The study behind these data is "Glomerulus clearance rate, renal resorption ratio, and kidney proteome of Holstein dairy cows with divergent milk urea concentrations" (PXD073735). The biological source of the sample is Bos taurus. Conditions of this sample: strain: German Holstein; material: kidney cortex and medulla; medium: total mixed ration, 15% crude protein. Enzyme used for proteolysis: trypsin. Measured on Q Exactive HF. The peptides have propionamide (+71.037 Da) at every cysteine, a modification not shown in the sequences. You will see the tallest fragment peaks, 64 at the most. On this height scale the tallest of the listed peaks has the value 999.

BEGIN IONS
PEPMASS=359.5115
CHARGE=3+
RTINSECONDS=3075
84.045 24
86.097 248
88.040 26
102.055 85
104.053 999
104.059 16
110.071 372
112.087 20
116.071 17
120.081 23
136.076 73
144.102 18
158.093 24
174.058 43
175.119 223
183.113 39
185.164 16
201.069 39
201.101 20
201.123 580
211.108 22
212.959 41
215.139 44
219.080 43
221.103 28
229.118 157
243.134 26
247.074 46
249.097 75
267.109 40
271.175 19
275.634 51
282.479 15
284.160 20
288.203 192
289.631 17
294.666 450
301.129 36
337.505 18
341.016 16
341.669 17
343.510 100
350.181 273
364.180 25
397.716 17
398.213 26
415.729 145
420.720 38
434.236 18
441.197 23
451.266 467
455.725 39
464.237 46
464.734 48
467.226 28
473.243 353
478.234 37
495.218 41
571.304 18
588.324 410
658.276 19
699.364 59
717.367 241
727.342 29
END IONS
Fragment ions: 175.119 y1 +R; 288.203 y2 +L; 451.266 y3 +Y; 588.324 y4 +H; 294.666 y4 2+; 717.367 y5 +E; 415.729 y6 2+ +L; 473.243 y7 2+ +D; 247.074 b2 +MD; 158.093 y1-NH3; 271.175 y2-NH3; 434.236 y3-NH3; 571.304 y4-NH3; 350.181 y5-H2O 2+; 464.237 y7-H2O 2+; 464.734 y7-NH3 2+; 219.080 a2; 201.123 DL-CO internal; 215.139 LE-CO internal; 229.118 DL internal; 243.134 LE internal; 249.097 EH-H2O internal; 267.109 EH internal; 301.129 HY internal; 495.218 DLEH internal; 84.045 imm(E-H2O); 86.097 imm(L/I); 88.040 imm(D); 102.055 imm(E); 104.053 imm(M); 110.071 imm(H); 112.087 imm(R-NH3); 136.076 imm(Y)
Hits:
1. MDLEHYLR 99%
PTMs: none; Monoisotopic mass: 1075.5121 Da; Mass error: +0.6 ppm; Cleavages seen: 7 of 7; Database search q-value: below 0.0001; From protein: Low-density lipoprotein receptor-related protein 2 (LRP2, F1N6H1); Position in protein: 2574-2581; Observed mass: 1075.513 Da; Residues whose order the peaks leave open: none